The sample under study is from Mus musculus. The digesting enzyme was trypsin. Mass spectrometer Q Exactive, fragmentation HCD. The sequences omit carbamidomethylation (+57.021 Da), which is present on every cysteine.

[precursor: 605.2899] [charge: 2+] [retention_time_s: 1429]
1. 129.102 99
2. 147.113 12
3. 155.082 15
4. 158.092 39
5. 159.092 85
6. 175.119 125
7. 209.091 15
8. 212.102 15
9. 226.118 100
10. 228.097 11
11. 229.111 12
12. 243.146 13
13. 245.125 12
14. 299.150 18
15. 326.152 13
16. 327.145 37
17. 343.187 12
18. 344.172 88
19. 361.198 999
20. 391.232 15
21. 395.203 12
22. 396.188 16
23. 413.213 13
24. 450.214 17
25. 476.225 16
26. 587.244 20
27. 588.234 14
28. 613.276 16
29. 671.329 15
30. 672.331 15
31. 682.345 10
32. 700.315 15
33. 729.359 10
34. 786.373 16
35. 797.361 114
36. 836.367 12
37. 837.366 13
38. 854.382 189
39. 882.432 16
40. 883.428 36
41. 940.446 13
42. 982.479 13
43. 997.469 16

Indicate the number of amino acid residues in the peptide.
11 amino acid residues.

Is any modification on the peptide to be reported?
Affirmative: acetylation on the N-terminus.

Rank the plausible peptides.
- (ac)-ANKGPSYGMSR (prob. 0.99)

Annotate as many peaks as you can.
- y1-NH3, 158.092
- y1, 175.119
- b2, 228.097
- y2-NH3, 245.125
- b6++, 299.150
- b4-H2O, 395.203
- b4-NH3, 396.188
- b4, 413.213
- y4, 450.214
- y5, 613.276
- y6, 700.315
- y7, 797.361
- y8-H2O, 836.367
- y8, 854.382
- y9, 982.479

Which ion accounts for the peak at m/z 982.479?
m/z 982.479 corresponds to y9, i.e. the last 9 residues (KGPSYGMSR), charge 1+.

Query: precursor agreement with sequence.
Referenced to the computed m/z of 605.2877, the error is +3.7 ppm.

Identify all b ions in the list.
b2, b4 and b6.

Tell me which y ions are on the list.
y1, y4, y5, y6, y7, y8 and y9.